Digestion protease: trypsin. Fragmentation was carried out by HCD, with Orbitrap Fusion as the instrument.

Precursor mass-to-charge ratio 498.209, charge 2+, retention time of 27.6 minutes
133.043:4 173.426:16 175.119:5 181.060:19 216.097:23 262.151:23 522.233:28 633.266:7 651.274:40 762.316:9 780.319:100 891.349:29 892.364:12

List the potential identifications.
SQEEMESR
ID confidence: secure

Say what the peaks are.
  175.119 y1
  216.097 b2
  262.151 y2
  522.233 y4
  633.266 y5-18
  651.274 y5
  780.319 y6
  891.349 y7-17

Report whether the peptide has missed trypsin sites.
Zero missed sites.